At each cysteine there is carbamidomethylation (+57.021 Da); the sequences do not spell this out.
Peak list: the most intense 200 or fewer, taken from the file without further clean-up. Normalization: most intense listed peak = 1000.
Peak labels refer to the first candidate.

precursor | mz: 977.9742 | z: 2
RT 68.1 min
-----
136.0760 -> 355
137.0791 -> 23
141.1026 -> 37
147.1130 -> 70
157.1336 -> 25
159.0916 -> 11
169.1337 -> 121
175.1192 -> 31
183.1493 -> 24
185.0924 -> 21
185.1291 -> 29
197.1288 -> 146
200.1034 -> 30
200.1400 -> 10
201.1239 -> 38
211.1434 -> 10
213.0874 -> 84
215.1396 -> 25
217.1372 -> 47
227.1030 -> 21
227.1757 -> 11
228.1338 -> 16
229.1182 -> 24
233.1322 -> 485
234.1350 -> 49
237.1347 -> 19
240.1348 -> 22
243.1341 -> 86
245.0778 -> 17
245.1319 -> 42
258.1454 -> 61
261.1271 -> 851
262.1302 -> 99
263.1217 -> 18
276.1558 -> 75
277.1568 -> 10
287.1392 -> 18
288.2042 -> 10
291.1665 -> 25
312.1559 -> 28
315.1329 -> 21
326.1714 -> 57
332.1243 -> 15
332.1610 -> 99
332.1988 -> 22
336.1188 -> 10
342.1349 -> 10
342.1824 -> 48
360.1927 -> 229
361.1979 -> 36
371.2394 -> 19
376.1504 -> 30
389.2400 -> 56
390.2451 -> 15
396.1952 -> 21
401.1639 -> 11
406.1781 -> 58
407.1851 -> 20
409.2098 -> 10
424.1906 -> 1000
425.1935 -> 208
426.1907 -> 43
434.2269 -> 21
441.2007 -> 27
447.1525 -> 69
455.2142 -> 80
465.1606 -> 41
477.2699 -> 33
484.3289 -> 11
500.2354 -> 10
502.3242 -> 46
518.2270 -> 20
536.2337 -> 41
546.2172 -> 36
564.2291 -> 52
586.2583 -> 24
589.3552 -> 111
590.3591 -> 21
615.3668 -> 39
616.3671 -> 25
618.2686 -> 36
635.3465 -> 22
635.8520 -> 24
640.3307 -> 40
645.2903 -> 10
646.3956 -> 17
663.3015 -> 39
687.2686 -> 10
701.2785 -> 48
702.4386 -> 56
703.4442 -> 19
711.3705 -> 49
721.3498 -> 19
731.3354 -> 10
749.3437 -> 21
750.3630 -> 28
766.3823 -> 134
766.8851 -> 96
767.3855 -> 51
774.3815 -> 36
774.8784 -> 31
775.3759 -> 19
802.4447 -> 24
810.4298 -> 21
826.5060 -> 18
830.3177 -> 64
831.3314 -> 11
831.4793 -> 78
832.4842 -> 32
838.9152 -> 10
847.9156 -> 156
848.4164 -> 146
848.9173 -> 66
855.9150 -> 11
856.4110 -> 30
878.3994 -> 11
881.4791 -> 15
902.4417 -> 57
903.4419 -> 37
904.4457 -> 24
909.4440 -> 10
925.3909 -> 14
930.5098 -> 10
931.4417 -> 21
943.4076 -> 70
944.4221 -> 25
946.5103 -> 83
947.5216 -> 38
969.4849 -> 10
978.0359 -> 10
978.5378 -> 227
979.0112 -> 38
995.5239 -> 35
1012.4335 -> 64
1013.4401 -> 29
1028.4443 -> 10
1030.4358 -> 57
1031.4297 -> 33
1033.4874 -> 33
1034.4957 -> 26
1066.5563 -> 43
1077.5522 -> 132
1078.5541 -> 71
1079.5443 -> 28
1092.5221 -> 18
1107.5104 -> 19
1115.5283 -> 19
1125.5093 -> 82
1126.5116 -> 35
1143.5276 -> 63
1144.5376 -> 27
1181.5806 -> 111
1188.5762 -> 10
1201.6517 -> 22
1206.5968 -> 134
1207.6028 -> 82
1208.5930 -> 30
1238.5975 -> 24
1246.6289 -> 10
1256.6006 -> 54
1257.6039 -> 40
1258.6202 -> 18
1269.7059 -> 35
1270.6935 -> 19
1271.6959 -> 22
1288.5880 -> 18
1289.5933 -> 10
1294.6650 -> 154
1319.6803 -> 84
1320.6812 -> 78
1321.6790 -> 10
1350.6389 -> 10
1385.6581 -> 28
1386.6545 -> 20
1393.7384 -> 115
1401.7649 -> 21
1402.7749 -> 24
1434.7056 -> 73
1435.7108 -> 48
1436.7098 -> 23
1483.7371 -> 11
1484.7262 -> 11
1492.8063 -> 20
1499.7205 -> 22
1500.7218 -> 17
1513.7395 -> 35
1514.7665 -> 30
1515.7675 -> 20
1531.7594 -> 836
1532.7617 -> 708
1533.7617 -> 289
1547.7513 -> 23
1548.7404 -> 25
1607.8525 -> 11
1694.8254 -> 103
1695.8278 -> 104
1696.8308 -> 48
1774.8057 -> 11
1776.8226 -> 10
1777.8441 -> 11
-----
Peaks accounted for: 147.1130 -> y1 +K, 276.1558 -> y2 +E, 389.2400 -> y3 +I, 502.3242 -> y4 +L, 589.3552 -> y5 +S, 702.4386 -> y6 +L, 831.4793 -> y7 +E, 946.5103 -> y8 +D, 1077.5522 -> y9 +M, 1206.5968 -> y10 +E, 1319.6803 -> y11 +L, 1434.7056 -> y12 +D, 1531.7594 -> y13 +P, 766.3823 -> y13 2+, 1694.8254 -> y14 +Y, 847.9156 -> y14 2+, 261.1271 -> b2 +M[+15.9949]L, 424.1906 -> b3 +Y, 878.3994 -> b7, 258.1454 -> y2-H2O, 1188.5762 -> y10-H2O, 1513.7395 -> y13-H2O, 838.9152 -> y14-H2O 2+, 197.1288 -> b2-CH4SO, 360.1927 -> b3-CH4SO, 406.1781 -> b3-H2O, 233.1322 -> a2, 396.1952 -> a3, 185.0924 -> int(PD-CO), 201.1239 -> int(LS), 213.0874 -> int(PD), 215.1396 -> int(LE-CO), 227.1757 -> int(LI), 229.1182 -> int(DL), 243.1341 -> int(LE), 245.0778 -> int(DE), 277.1568 -> int(LY), 326.1714 -> int(PDL), 376.1504 -> int(YPD), 455.2142 -> int(PDLE), 586.2583 -> int(PDLEM), 701.2785 -> int(PDLEMD), 136.0760 -> Y immonium, 137.0791 -> Y immonium M+1, 234.1350 -> a2 M+1, 262.1302 -> b2 M+1, 361.1979 -> b3-CH4SO M+1, 390.2451 -> y3 M+1, 407.1851 -> b3-H2O M+1, 425.1935 -> b3 M+1, 426.1907 -> b3 M+2, 590.3591 -> y5 M+1, 703.4442 -> y6 M+1, 766.8851 -> y13 2+ M+1, 767.3855 -> y13 2+ M+2, 832.4842 -> y7 M+1, 848.4164 -> y14 2+ M+1, 848.9173 -> y14 2+ M+2, 947.5216 -> y8 M+1, 1078.5541 -> y9 M+1, 1079.5443 -> y9 M+2, 1207.6028 -> y10 M+1, 1208.5930 -> y10 M+2, 1320.6812 -> y11 M+1, 1321.6790 -> y11 M+2, 1435.7108 -> y12 M+1, 1436.7098 -> y12 M+2, 1514.7665 -> y13-H2O M+1, 1515.7675 -> y13-H2O M+2, 1532.7617 -> y13 M+1, 1533.7617 -> y13 M+2, 1695.8278 -> y14 M+1, 1696.8308 -> y14 M+2
Match: M[+15.9949]LYPDLEMDELSLIEK
Estimated probability: 99%
Other contenders: n/a
Modified residues: oxidation on M1
Elemental formula: C86H139N17O30S2
Calculated monoisotopic mass: 1953.9315 Da
Precursor mass error: +1.2 ppm
From protein: Killer protein of pyocin s3 (GPY51_13220, A0A6L9JLV3)
Residues: 460-475
Organism: Photorhabdus laumondii
Order not shown by the fragments: M1-L2

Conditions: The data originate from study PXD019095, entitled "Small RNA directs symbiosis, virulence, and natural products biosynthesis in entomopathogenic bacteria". Sample species: Photorhabdus laumondii. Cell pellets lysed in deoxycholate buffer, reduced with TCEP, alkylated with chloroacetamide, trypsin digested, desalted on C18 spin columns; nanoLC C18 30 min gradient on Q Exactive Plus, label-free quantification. Enzymatic digestion was performed using trypsin.